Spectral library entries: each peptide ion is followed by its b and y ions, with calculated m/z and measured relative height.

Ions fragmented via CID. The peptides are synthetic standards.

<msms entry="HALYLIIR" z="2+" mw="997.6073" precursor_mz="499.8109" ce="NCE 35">
<mz>175.119 209.103 243.129 288.203 322.187 339.221 356.213 401.287 431.281 485.251 514.371 598.335 677.434 711.419 790.519 824.503 861.556</mz>
<intensity>0.08 0.50 0.01 0.03 0.09 0.01 0.01 0.05 0.01 0.06 0.12 0.04 0.45 0.06 1.00 0.04 0.42</intensity>
<label>"y1" "b2" "b4++" "y2" "b3" "y5++" "b6++" "y3" "y7++" "b4" "y4" "b5" "y5" "b6" "y6" "b7" "y7"</label>
</msms>

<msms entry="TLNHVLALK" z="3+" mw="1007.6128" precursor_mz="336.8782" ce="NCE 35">
<mz>147.113 166.121 215.139 222.663 233.624 260.197 272.197 283.158 329.182 331.234 340.726 375.219 397.748 431.761 444.318 454.290 466.241 543.386 565.309 678.393 680.445 749.430 794.488</mz>
<intensity>0.01 0.01 0.11 0.01 0.01 0.01 0.02 0.03 0.01 0.16 0.01 0.01 1.00 0.01 0.05 0.17 0.02 0.02 0.01 0.01 0.01 0.01 0.01</intensity>
<label>"y1" "y3++" "b2" "y4++" "b4++" "y2" "y5++" "b5++" "b3" "y3" "y6++" "b7++" "y7++" "b8++" "y4" "y8++" "b4" "y5" "b5" "b6" "y6" "b7" "y7"</label>
</msms>

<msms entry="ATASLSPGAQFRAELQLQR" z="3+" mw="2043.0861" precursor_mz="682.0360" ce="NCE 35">
<mz>208.634 244.129 303.178 329.206 331.161 416.262 429.246 444.245 507.296 531.277 544.320 580.830 594.312 628.330 644.860 657.404 694.352 708.889 756.389 757.415 786.447 800.931 814.923 857.473 857.484 871.465 884.447 900.989 935.495 936.508 1013.585 1031.516 1160.653 1187.617 1713.939</mz>
<intensity>0.01 0.01 0.01 0.01 0.02 0.01 0.01 0.05 0.01 0.05 0.01 0.01 0.01 0.01 0.01 0.02 0.01 0.04 0.01 0.74 0.02 1.00 0.01 0.21 0.21 0.01 0.01 0.35 0.01 0.27 0.01 0.01 0.01 0.01 0.01</intensity>
<label>"y3++" "b3" "y2" "y5++" "b4" "y3" "y7++" "b5" "y8++" "b6" "y4" "y9++" "b12++" "b7" "y10++" "y5" "b14++" "y12++" "b9" "y13++" "y6" "y14++" "b16++" "y15++" "y7" "b17++" "b10" "y16++" "b18++" "y17++" "y8" "b11" "y9" "b12" "y15"</label>
</msms>